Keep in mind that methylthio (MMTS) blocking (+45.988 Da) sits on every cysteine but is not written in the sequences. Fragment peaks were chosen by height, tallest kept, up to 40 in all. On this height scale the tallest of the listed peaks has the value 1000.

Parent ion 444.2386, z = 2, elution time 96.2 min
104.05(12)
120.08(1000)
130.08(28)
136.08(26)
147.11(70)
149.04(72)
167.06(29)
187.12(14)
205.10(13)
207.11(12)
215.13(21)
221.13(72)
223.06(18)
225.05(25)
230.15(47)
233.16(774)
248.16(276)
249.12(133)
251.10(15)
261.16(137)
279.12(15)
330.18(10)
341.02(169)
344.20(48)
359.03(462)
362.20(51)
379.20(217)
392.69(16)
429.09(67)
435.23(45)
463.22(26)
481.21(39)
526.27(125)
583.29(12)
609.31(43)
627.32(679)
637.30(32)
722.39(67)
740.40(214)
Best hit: FLTFMTK (prob. 99%)
Calculated mass: 886.4623 Da
Precursor error: +0.4 ppm
Intensity explained: 74%
Bond coverage: 6 of 6
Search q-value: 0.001
From protein: glutathione transferase (HPBE_LOCUS10558, A0A183FRS0)
Taxon: Heligmosomoides polygyrus
Identified fragments: 104.05 is imm. M, 120.08 is imm. F, 147.11 is y1, 230.15 is y2-H2O, 233.16 is a2, 248.16 is y2, 261.16 is b2, 279.12 is int FM, 344.20 is b3-H2O, 379.20 is y3, 435.23 is p-H2O++, 481.21 is int TFMT, 526.27 is y4, 609.31 is y5-H2O, 627.32 is y5, 722.39 is y6-H2O, 740.40 is y6

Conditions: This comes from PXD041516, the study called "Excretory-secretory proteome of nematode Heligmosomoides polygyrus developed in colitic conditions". Sample: Heligmosomoides polygyrus bakeri. The study compares the excretory-secretory proteins of Heligmosomoides polygyrus bakeri fourth-stage larvae, males and females, that developed in mice with dextran sulphate sodium-induced colitis or in untreated control mice. Larvae were collected six days after infection, cultured by sex, and their secreted proteins identified by LC-MS/MS. Digestion protease: trypsin. Instrument | LTQ Orbitrap Elite.